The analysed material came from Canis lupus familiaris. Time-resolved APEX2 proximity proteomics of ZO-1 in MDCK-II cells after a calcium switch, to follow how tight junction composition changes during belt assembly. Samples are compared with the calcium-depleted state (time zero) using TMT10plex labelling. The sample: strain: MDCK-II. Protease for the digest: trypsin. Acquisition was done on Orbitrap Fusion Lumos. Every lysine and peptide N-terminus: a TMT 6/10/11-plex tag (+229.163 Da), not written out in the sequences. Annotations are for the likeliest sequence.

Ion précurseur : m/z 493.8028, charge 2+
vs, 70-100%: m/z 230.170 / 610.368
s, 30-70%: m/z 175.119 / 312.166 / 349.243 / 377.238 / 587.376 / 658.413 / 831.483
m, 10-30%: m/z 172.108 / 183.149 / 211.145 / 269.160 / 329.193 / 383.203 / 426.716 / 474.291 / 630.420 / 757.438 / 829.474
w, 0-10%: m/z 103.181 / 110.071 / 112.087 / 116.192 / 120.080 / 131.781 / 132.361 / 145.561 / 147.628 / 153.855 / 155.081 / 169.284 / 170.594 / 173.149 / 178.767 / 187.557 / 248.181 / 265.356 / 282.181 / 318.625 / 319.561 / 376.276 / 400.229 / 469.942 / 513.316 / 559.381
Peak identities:
175.119 → y1 +R
329.193 → y3 +PG
400.229 → y4 +A
513.316 → y5 +L
610.368 → y6 +P
377.238 → b1 +F
474.291 → b2 +P
587.376 → b3 +L
658.413 → b4 +A
312.166 → y3-NH3
383.203 → y4-NH3
349.243 → a1
559.381 → a3
630.420 → a4
155.081 → internal-PG
183.149 → internal-PL-CO
211.145 → internal-PL
282.181 → internal-PLA
112.087 → immonium R-NH3
120.080 → immonium F
230.170 → whole tag
Candidates:
1. FPLAPGR [95%]
Modifications: only the fixed ones; Precursor error: -0.1 ppm; Intensity explained: 72%; Cleavages seen: 5 of 6; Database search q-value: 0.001; From protein: 2-(3-amino-3-carboxypropyl)histidine synthase subunit 2 (DPH2, A0A8C0N7X7); Residues: 203-209; Protein's organism: Canis lupus; Order not fixed by the main ion series: P5-G6